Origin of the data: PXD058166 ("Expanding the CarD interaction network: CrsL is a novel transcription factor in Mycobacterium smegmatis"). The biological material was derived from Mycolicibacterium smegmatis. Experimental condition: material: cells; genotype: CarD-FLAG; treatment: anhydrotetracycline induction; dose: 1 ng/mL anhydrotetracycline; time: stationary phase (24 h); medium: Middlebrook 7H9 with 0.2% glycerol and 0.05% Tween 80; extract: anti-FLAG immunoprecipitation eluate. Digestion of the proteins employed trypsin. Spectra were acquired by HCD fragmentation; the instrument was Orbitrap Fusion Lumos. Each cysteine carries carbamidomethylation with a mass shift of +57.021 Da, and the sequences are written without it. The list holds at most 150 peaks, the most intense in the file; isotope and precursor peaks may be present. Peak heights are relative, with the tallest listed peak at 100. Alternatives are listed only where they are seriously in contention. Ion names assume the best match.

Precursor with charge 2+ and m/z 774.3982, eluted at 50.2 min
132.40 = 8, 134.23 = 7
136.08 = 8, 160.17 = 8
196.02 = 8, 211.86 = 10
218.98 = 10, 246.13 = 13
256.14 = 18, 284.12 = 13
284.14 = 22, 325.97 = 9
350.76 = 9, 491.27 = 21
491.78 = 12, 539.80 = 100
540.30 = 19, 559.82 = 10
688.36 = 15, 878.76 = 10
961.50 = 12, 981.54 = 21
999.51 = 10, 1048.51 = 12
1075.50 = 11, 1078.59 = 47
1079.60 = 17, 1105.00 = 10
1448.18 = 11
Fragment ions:
688.36 y6
981.54 y9 +PPV
491.27 y9++
1078.59 y10 +P
539.80 y10++
284.12 b3 +GEP
256.14 internal PW-CO
284.14 internal PW
491.78 y9++ isotope
540.30 y10++ isotope
1079.60 y10 isotope
Peptide matches:
#1 GEPWPPPVPEPAFK: 0.90
Modifications: none | Chemical formula: C76H106N16O19 | Calculated mass: 1546.7820 Da | Precursor error: -0.1 ppm | Share of listed intensity explained: 63% | Backbone bonds with an ion: 4 of 13 | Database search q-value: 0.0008 | Protein: ATP-dependent zinc metalloprotease FtsH (ftsH, I7GG40) | Location: 639-652 | Measured neutral mass: 1546.782 Da